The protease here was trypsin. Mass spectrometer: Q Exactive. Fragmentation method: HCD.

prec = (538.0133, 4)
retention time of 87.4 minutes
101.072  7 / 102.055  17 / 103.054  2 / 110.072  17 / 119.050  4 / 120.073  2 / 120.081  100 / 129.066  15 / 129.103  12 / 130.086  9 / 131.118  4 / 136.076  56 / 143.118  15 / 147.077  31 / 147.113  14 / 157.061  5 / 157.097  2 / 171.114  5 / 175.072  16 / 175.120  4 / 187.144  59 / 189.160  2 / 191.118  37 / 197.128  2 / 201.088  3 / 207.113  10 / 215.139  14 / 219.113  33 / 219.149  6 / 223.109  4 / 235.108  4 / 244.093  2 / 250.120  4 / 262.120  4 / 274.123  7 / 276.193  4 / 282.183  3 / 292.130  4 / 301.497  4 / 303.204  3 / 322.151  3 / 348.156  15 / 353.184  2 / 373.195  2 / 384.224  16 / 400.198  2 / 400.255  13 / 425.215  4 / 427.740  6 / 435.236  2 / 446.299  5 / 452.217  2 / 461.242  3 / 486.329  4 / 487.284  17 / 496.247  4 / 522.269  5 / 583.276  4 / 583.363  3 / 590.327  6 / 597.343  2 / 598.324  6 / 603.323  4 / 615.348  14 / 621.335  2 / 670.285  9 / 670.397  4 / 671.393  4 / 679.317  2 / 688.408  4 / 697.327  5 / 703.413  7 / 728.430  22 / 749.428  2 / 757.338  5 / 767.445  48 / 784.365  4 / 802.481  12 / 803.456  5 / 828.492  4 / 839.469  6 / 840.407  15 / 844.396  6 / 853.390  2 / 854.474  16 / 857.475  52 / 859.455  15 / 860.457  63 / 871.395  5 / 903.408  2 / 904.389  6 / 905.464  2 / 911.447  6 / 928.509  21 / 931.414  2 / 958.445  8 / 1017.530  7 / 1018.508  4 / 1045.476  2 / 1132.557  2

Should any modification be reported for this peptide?
No, none.

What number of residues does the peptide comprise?
20 residues long.

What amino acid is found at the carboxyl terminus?
K, lysine.

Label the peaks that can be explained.
| m/z | ion |
|---|---|
| 147.113 | y1 |
| 446.299 | y4 |
| 583.363 | y5 |
| 670.397 | y6 |
| 767.445 | y7 |
| 384.224 | y7 2+ |
| 854.474 | y8 |
| 427.740 | y8 2+ |
| 1017.530 | y9 |
| 175.072 | b2 |
| 757.338 | b8 |
| 871.395 | b9 |
| 129.103 | y1-H2O |
| 130.086 | y1-NH3 |
| 215.139 | y4-NH3 2+ |
| 749.428 | y7-H2O |
| 157.061 | b2-H2O |
| 244.093 | b3-H2O |
| 853.390 | b9-H2O |
| 147.077 | a2 |
| 322.151 | int(PSH) |
| 348.156 | int(YSP) |
| 425.215 | int(SSLH) |
| 435.236 | int(PSHL) |
| 522.269 | int(PSHLS) |
| 621.335 | int(PSHLSV) |
| 110.072 | Imm-H |
| 120.081 | Imm-F |
| 136.076 | Imm-Y |

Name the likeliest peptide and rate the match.
SSSSLHASNFNYSPSHLSVK
Match confidence: near certain, 99%
Other contenders: nothing close